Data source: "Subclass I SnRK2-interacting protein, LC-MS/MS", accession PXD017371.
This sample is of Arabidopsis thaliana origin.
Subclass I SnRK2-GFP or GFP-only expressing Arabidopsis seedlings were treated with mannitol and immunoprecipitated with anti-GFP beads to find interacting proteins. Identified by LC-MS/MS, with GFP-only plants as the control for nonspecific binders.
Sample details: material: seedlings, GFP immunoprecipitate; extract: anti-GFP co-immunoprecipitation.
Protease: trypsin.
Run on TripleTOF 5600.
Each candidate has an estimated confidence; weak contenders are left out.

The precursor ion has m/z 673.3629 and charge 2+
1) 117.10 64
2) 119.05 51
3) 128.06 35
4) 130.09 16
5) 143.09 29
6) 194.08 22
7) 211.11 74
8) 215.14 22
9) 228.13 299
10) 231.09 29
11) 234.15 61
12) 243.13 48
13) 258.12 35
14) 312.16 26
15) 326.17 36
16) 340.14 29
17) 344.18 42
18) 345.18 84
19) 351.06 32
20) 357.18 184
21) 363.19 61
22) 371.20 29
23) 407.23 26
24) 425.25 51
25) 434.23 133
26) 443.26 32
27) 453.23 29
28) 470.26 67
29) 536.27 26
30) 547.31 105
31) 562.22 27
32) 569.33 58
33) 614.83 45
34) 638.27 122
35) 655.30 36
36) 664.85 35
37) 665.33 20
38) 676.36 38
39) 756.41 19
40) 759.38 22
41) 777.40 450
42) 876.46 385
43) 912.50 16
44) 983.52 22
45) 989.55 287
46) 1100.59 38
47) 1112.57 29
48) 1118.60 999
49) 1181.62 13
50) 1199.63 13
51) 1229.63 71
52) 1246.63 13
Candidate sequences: {"VQELVTELAESK": 0.99}
Mods: none; Chemical formula: C58H100N14O22; Calculated mass: 1344.7137 Da; Precursor mass error: -1.8 ppm; Cleavages seen: 11 of 11; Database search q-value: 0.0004; Precursor neutral mass: 1344.711 Da
Peaks accounted for: 234.15 -> y2 +SK, 363.19 -> y3 +E, 434.23 -> y4 +A, 547.31 -> y5 +L, 676.36 -> y6 +E, 777.40 -> y7 +T, 876.46 -> y8 +V, 989.55 -> y9 +L, 1118.60 -> y10 +E, 1246.63 -> y11 +Q, 228.13 -> b2 +VQ, 357.18 -> b3 +E, 470.26 -> b4 +L, 569.33 -> b5 +V, 912.50 -> b8 +TEL, 1112.57 -> b10 +AE, 1199.63 -> b11 +S, 130.09 -> y1-NH3, 345.18 -> y3-H2O, 759.38 -> y7-H2O, 1100.59 -> y10-H2O, 1229.63 -> y11-NH3, 614.83 -> y11-H2O²⁺, 211.11 -> b2-NH3, 453.23 -> b4-NH3, 1181.62 -> b11-H2O, 664.85 -> precursor-NH3²⁺, 215.14 -> int. EL-CO, 243.13 -> int. EL, 371.20 -> int. QEL